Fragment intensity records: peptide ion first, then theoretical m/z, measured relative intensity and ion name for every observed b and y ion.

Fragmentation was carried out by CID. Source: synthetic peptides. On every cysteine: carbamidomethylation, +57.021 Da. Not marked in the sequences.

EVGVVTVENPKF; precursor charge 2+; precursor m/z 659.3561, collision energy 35
picco 229.1183 int. 3 <b2>
picco 286.1397 int. 3 <b3>
picco 294.1812 int. 2 <y2>
picco 367.1976 int. 25 <y6++>
picco 385.2082 int. 13 <b4>
picco 391.2340 int. 14 <y3>
picco 467.2556 int. 6 <y8++>
picco 484.2766 int. 14 <b5>
picco 505.2769 int. 19 <y4>
picco 516.7899 int. 2 <y9++>
picco 545.3006 int. 4 <y10++>
picco 576.8166 int. 14 <b11++>
picco 585.3243 int. 12 <b6>
picco 594.8348 int. 2 <y11++>
picco 634.3195 int. 24 <y5>
picco 684.3926 int. 5 <b7>
picco 733.3879 int. 22 <y6>
picco 813.4352 int. 10 <b8>
picco 834.4356 int. 77 <y7>
picco 927.4782 int. 10 <b9>
picco 933.5040 int. 100 <y8>
picco 1032.5724 int. 3 <y9>
picco 1089.5939 int. 21 <y10>

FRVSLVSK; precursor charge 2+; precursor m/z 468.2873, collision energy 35
picco 147.1128 int. 6 <y1>
picco 234.1448 int. 26 <y2>
picco 304.1768 int. 3 <b2>
picco 333.2133 int. 5 <y3>
picco 351.7185 int. 1 <b6++>
picco 395.2345 int. 3 <b7++>
picco 403.2452 int. 1 <b3>
picco 446.2973 int. 2 <y4>
picco 490.2773 int. 2 <b4>
picco 533.3293 int. 2 <y5>
picco 603.3613 int. 19 <b5>
picco 632.3978 int. 9 <y6>
picco 702.4297 int. 100 <b6>
picco 789.4617 int. 44 <b7>

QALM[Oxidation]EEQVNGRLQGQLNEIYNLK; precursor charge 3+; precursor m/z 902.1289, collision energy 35
picco 313.1870 int. 3 <b3>
picco 374.2398 int. 6 <y3>
picco 390.2185 int. 3 <y6++>
picco 460.2224 int. 3 <b4>
picco 503.7820 int. 2 <y8++>
picco 537.3031 int. 16 <y4>
picco 567.8113 int. 2 <y9++>
picco 589.2650 int. 3 <b5>
picco 596.3220 int. 5 <y10++>
picco 650.3872 int. 14 <y5>
picco 660.3513 int. 5 <y11++>
picco 693.3457 int. 5 <b12++>
picco 716.8934 int. 11 <y12++>
picco 718.3076 int. 8 <b6>
picco 757.3750 int. 11 <b13++>
picco 779.4298 int. 14 <y6>
picco 785.8857 int. 8 <b14++>
picco 794.9439 int. 16 <y13++>
picco 823.4547 int. 31 <y14++>
picco 846.3662 int. 72 <b7>
picco 849.9150 int. 8 <b15++>
picco 880.4761 int. 100 <y15++>
picco 893.4727 int. 50 <y7>
picco 930.0103 int. 47 <y16++>
picco 945.4346 int. 2 <b8>
picco 963.4785 int. 2 <b17++>
picco 994.0396 int. 33 <y17++>
picco 1006.5568 int. 16 <y8>
picco 1058.5609 int. 38 <y18++>
picco 1059.4775 int. 16 <b9>
picco 1084.5419 int. 3 <b19++>
picco 1116.4990 int. 5 <b10>
picco 1123.0822 int. 44 <y19++>
picco 1134.6154 int. 8 <y9>
picco 1166.0735 int. 3 <b20++>
picco 1191.6368 int. 20 <y10>
picco 1196.5999 int. 22 <y20++>
picco 1223.0950 int. 3 <b21++>
picco 1253.1420 int. 14 <y21++>
picco 1272.6001 int. 3 <b11>
picco 1279.6370 int. 6 <b22++>
picco 1319.6954 int. 6 <y11>
picco 1432.7794 int. 5 <y12>
picco 1513.7428 int. 2 <b13>

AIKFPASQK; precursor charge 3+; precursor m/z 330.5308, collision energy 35
picco 157.1153 int. 19 <b3++>
picco 185.1284 int. 10 <b2>
picco 217.1239 int. 1 <y4++>
picco 265.6503 int. 7 <y5++>
picco 279.1759 int. 8 <b5++>
picco 313.2234 int. 4 <b3>
picco 314.6945 int. 18 <b6++>
picco 362.2034 int. 21 <y3>
picco 403.2320 int. 100 <y7++>
picco 433.2405 int. 6 <y4>
picco 460.2918 int. 21 <b4>
picco 530.2933 int. 2 <y5>
picco 677.3617 int. 1 <y6>

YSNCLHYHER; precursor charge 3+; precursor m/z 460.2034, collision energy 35
picco 175.1190 int. 1 <y1>
picco 251.1026 int. 9 <b2>
picco 302.6455 int. 1 <y4++>
picco 371.1750 int. 5 <y5++>
picco 388.1632 int. 2 <b6++>
picco 427.7170 int. 6 <y6++>
picco 441.2205 int. 3 <y3>
picco 507.7323 int. 9 <y7++>
picco 525.1762 int. 1 <b4>
picco 564.7538 int. 66 <y8++>
picco 602.7457 int. 2 <b9++>
picco 604.2838 int. 6 <y4>
picco 608.2698 int. 100 <y9++>
picco 741.3427 int. 2 <y5>
picco 775.3192 int. 1 <b6>

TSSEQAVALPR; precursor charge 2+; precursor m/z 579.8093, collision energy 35
picco 175.1190 int. 9 <y1>
picco 189.0870 int. 5 <b2>
picco 272.1717 int. 74 <y2>
picco 276.1190 int. 5 <b3>
picco 377.7321 int. 16 <y7++>
picco 385.2558 int. 74 <y3>
picco 405.1616 int. 12 <b4>
picco 442.2534 int. 5 <y8++>
picco 456.2929 int. 100 <y4>
picco 485.7694 int. 16 <y9++>
picco 529.2855 int. 5 <y10++>
picco 533.2202 int. 16 <b5>
picco 555.3613 int. 49 <y5>
picco 604.2573 int. 19 <b6>
picco 626.3984 int. 35 <y6>
picco 703.3257 int. 56 <b7>
picco 754.4570 int. 30 <y7>
picco 774.3629 int. 44 <b8>
picco 883.4996 int. 9 <y8>
picco 887.4469 int. 49 <b9>
picco 970.5316 int. 16 <y9>
picco 984.4996 int. 7 <b10>

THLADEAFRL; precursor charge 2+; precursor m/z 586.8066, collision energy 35
picco 239.1139 int. 46 <b2>
picco 288.2030 int. 7 <y2>
picco 334.1559 int. 5 <b6++>
picco 352.1979 int. 39 <b3>
picco 369.6745 int. 2 <b7++>
picco 411.2112 int. 3 <y7++>
picco 423.2350 int. 9 <b4>
picco 435.2714 int. 6 <y3>
picco 443.2087 int. 2 <b8++>
picco 506.3085 int. 11 <y4>
picco 521.2593 int. 33 <b9++>
picco 536.2827 int. 19 <y9++>
picco 538.2620 int. 14 <b5>
picco 635.3511 int. 19 <y5>
picco 667.3046 int. 6 <b6>
picco 738.3417 int. 4 <b7>
picco 750.3781 int. 26 <y6>
picco 821.4152 int. 81 <y7>
picco 885.4101 int. 6 <b8>
picco 934.4993 int. 100 <y8>

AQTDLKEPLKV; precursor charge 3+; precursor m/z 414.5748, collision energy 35
picco 200.1030 int. 24 <b2>
picco 228.6627 int. 4 <y4++>
picco 246.1812 int. 3 <y2>
picco 301.1506 int. 2 <b3>
picco 329.1819 int. 2 <b6++>
picco 357.2314 int. 6 <y6++>
picco 393.7032 int. 4 <b7++>
picco 413.7735 int. 4 <y7++>
picco 456.3181 int. 18 <y4>
picco 471.2870 int. 6 <y8++>
picco 521.8108 int. 100 <y9++>
picco 529.2617 int. 2 <b5>
picco 562.8192 int. 4 <b10++>
picco 585.3607 int. 23 <y5>
picco 657.3566 int. 1 <b6>
picco 713.4556 int. 1 <y6>

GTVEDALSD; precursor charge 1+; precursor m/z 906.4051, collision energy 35
picco 387.1874 int. 2 <b4>
picco 502.2144 int. 5 <b5>
picco 520.2249 int. 3 <y5>
picco 573.2515 int. 16 <b6>
picco 649.2675 int. 5 <y6>
picco 686.3356 int. 100 <b7>
picco 748.3359 int. 3 <y7>
picco 773.3676 int. 62 <b8>

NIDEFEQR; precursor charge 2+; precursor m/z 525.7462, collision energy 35
picco 175.1190 int. 10 <y1>
picco 228.1343 int. 25 <b2>
picco 303.1775 int. 23 <y2>
picco 343.1612 int. 20 <b3>
picco 354.6692 int. 3 <y5++>
picco 412.1827 int. 4 <y6++>
picco 432.2201 int. 30 <y3>
picco 468.7247 int. 12 <y7++>
picco 472.2038 int. 17 <b4>
picco 579.2885 int. 58 <y4>
picco 619.2722 int. 7 <b5>
picco 708.3311 int. 71 <y5>
picco 748.3148 int. 7 <b6>
picco 823.3581 int. 100 <y6>
picco 876.3734 int. 8 <b7>

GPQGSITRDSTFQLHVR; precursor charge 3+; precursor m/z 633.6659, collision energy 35
picco 274.1874 int. 3 <y2>
picco 283.1401 int. 2 <b3>
picco 326.6981 int. 1 <y5++>
picco 340.1616 int. 2 <b4>
picco 399.2169 int. 3 <b8++>
picco 400.2323 int. 6 <y6++>
picco 411.2463 int. 11 <y3>
picco 427.1936 int. 3 <b5>
picco 456.7303 int. 2 <b9++>
picco 494.2722 int. 9 <y8++>
picco 500.2463 int. 1 <b10++>
picco 524.3303 int. 13 <y4>
picco 540.2776 int. 3 <b6>
picco 550.7702 int. 3 <b11++>
picco 551.7856 int. 3 <y9++>
picco 624.3044 int. 27 <b12++>
picco 652.3889 int. 13 <y5>
picco 680.3600 int. 15 <y11++>
picco 688.3337 int. 6 <b13++>
picco 736.9020 int. 36 <y12++>
picco 744.8757 int. 4 <b14++>
picco 780.4181 int. 21 <y13++>
picco 797.4265 int. 2 <b8>
picco 799.4573 int. 13 <y6>
picco 808.9288 int. 100 <y14++>
picco 813.4052 int. 9 <b15++>
picco 862.9394 int. 6 <b16++>
picco 872.9581 int. 41 <y15++>
picco 900.5050 int. 4 <y7>
picco 912.4534 int. 5 <b9>
picco 987.5370 int. 2 <y8>
picco 999.4854 int. 2 <b10>
picco 1100.5331 int. 3 <b11>
picco 1102.5640 int. 1 <y9>

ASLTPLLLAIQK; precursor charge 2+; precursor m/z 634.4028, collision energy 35
picco 272.1605 int. 2 <b3>
picco 275.1714 int. 2 <y2>
picco 373.2082 int. 28 <b4>
picco 388.2554 int. 5 <y3>
picco 448.3024 int. 15 <y8++>
picco 459.2926 int. 20 <y4>
picco 498.8262 int. 11 <y9++>
picco 555.3683 int. 6 <y10++>
picco 572.3766 int. 10 <y5>
picco 583.3450 int. 3 <b6>
picco 685.4607 int. 5 <y6>
picco 696.4291 int. 4 <b7>
picco 798.5447 int. 2 <y7>
picco 809.5131 int. 9 <b8>
picco 880.5502 int. 3 <b9>
picco 895.5975 int. 100 <y8>
picco 993.6343 int. 3 <b10>
picco 996.6452 int. 14 <y9>
picco 1109.7292 int. 2 <y10>
picco 1121.6929 int. 3 <b11>